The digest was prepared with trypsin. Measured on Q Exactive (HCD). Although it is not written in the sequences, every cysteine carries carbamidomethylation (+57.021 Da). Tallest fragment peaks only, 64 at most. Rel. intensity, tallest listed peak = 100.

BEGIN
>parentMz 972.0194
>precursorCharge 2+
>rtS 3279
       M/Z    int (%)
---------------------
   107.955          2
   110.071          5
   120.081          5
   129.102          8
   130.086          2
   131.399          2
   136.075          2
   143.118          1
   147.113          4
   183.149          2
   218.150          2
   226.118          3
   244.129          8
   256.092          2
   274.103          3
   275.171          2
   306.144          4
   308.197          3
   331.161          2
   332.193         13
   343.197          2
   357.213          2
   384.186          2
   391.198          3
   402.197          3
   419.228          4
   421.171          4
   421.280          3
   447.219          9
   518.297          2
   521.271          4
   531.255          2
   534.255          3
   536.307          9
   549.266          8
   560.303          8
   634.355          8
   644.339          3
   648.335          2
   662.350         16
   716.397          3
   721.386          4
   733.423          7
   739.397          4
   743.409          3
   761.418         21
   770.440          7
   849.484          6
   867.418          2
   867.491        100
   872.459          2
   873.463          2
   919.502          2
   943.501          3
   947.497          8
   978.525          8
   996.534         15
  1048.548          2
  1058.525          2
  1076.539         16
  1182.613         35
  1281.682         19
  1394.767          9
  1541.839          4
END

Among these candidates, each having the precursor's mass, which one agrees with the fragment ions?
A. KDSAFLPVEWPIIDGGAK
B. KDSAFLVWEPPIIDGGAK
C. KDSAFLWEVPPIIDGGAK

KDSAFLVWEPPIIDGGAK, option B.

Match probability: 0.99
Fragment annotation: 120.081 (imm. F) | 129.102 (y1-H2O) | 130.086 (y1-NH3) | 147.113 (y1) | 218.150 (y2) | 226.118 (b2-H2O) | 244.129 (b2) | 256.092 (internal DSA-H2O) | 274.103 (internal DSA) | 275.171 (y3) | 306.144 (internal SAF) | 308.197 (internal PPI) | 331.161 (b3) | 332.193 (y4) | 384.186 (b4-H2O) | 402.197 (b4) | 419.228 (internal SAFL) | 421.171 (internal DSAF) | 421.280 (internal PPII) | 447.219 (y5) | 521.271 (a5) | 531.255 (b5-H2O) | 536.307 (internal PPIID) | 549.266 (b5) | 560.303 (y6) | 634.355 (a6) | 644.339 (b6-H2O) | 662.350 (b6) | 733.423 (a7) | 743.409 (b7-H2O) | 761.418 (b7) | 770.440 (y8) | 849.484 (y9-H2O) | 867.491 (y9) | 919.502 (a8) | 947.497 (b8) | 978.525 (y10-H2O) | 996.534 (y10) | 1048.548 (a9) | 1058.525 (b9-H2O) | 1076.539 (b9) | 1182.613 (y11) | 1281.682 (y12) | 1394.767 (y13) | 1541.839 (y14)